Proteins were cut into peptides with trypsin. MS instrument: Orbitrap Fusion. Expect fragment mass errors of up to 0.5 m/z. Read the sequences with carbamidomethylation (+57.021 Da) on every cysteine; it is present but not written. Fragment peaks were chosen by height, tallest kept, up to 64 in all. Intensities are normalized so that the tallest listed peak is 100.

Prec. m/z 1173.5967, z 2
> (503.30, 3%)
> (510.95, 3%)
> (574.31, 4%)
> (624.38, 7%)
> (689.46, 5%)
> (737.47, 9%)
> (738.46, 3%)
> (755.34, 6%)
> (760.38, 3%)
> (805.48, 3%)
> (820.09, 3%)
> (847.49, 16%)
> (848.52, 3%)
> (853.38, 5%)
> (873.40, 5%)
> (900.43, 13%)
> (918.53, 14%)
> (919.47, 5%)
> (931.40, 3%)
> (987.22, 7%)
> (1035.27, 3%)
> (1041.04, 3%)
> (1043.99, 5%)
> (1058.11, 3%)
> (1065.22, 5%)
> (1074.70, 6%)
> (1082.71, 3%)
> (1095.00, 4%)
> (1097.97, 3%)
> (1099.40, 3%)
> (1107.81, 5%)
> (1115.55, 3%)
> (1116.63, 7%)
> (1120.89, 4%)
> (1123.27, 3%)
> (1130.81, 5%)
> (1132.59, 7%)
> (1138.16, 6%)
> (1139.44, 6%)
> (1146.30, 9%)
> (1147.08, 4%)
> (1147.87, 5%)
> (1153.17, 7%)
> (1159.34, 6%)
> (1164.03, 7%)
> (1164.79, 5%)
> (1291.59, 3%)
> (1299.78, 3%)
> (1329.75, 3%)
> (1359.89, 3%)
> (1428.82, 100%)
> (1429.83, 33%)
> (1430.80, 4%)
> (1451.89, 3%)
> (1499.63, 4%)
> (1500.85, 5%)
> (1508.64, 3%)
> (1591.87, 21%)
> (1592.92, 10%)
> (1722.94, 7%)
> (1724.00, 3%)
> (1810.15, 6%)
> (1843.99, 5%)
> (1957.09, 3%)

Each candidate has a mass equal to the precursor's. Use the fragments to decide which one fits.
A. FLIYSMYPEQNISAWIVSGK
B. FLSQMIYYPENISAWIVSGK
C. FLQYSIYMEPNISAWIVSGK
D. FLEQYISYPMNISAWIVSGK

A
For the b and y ions, the match counts are 17 for A, 9 for B, 9 for C and 9 for D.

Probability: 0.99
Interpreted peaks: y5 503.30, b5 624.38, y6 689.46, b6-H2O 737.47, b6 755.34, y7 760.38, y8 847.49, y8+i 848.52, b7-H2O 900.43, b7 918.53, b7+i 919.47, y17^2 987.22, y10 1074.70, a9 1116.63, y13 1428.82, y13+i 1429.83, y14 1591.87, y14+i 1592.92, y15 1722.94, y15+i 1724.00, b15 1843.99, b16 1957.09